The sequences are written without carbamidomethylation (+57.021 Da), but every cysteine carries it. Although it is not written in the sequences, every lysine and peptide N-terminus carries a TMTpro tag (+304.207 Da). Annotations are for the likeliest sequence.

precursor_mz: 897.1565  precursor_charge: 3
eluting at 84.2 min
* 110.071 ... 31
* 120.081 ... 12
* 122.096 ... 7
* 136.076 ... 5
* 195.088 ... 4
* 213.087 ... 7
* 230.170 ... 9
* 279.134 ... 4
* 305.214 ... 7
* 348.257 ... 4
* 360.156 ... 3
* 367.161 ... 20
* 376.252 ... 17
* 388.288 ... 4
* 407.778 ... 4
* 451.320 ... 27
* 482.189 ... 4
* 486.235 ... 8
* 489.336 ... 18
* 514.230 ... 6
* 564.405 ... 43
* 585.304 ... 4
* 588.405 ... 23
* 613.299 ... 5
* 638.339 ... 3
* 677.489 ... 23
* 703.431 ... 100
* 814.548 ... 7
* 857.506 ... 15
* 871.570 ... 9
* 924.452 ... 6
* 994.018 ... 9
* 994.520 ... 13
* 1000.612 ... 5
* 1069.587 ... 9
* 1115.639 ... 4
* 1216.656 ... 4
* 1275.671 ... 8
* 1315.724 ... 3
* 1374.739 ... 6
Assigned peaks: 451.320 y1 +K, 564.405 y2 +L, 677.489 y3 +I, 814.548 y4 +H, 407.778 y4^2, 871.570 y5 +G, 1000.612 y6 +E, 1115.639 y7 +D, 1275.671 y8 +C, 638.339 y8^2, 1374.739 y9 +V, 994.018 y15^2, 376.252 b1 +A, 489.336 b2 +L, 588.405 b3 +V, 703.431 b4 +D, 857.506 b6 +PG, 1069.587 b8 +PD, 1216.656 b9 +F, 1315.724 b10 +V, 348.257 a1, 195.088 internal-GH, 213.087 internal-DP, 360.156 internal-PDF, 367.161 internal-DPGP, 514.230 internal-PGPDF, 613.299 internal-PGPDFV, 110.071 imm. H, 120.081 imm. F, 305.214 intact tag, 994.520 y15^2 isotope
ID: ALVDPGPDFVVCDEGHILK, probability 99%
Calculated mass: 2688.4442 Da
Mass error: +1.3 ppm
Matched intensity: 90%
Backbone bonds with an ion: 16 of 18
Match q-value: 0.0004
Source protein: Transcriptional regulator ATRX (Atrx, Q61687)
Observed mass: 2688.448 Da
Order taken from the database: P5-G6, P7-D8

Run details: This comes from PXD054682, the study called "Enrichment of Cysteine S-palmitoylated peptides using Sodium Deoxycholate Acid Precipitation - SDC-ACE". Organisms in this study: Acyrthosiphon pisum and Mus musculus. Conditions of this sample: material: tissue membrane protein fraction (pooled TMT mix of six tissues); tmt channels: kidney, heart, brain, liver, brown adipose tissue, white adipose tissue (2 replicates each), tissue mixture; extract: SDC-ACE enriched de-palmitoylated peptides; method: TMTpro labelling, high pH RP fractionation, Orbitrap Exploris 480, HCD; fraction: high pH fraction 04. The peptides come from proteins digested with trypsin. Fragmentation by HCD.